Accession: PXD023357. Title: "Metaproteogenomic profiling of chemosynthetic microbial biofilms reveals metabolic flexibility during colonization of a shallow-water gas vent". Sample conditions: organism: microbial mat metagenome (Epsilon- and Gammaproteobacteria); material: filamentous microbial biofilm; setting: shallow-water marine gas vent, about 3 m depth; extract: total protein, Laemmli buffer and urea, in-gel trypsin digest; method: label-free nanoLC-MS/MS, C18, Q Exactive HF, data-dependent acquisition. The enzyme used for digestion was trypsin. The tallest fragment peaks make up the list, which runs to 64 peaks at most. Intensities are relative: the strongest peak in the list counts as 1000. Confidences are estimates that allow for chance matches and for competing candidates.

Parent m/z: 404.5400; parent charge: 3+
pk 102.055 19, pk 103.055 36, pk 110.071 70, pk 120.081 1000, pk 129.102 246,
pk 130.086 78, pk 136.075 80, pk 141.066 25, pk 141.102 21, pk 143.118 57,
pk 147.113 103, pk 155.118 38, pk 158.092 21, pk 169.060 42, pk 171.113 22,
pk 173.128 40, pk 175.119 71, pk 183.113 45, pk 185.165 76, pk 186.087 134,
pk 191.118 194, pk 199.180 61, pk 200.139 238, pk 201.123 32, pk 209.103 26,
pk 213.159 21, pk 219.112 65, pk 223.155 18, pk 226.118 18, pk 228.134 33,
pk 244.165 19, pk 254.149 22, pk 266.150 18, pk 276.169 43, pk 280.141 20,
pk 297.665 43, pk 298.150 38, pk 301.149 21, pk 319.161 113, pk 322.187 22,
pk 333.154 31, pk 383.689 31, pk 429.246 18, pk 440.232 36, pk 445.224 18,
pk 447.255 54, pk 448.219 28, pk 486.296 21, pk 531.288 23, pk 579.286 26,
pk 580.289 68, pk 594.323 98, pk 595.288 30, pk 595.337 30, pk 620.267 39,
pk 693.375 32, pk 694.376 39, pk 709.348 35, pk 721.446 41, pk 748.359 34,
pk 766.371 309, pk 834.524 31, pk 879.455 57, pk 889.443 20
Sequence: FANLGDFKGDK [99%]
Error: -0.1 ppm
Share of listed intensity explained: 71%
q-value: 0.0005
Precursor neutral mass: 1210.598 Da
Assigned peaks:
120.08,imm(F)
129.10,y1-18
130.09,y1-17
143.12,int. LG-28
147.11,y1
158.09,int. AN-28
171.11,int. LG
186.09,int. AN
191.12,a2
200.14,int. NL-28
219.11,b2
228.13,int. NL
276.17,int. FK
297.67,y5^2
301.15,y3-18
319.16,y3
333.15,b3
383.69,y7^2
429.25,y4-18
440.23,y8^2
447.26,y4
448.22,int. GDFK
594.32,y5
709.35,y6
748.36,y7-18
766.37,y7
879.46,y8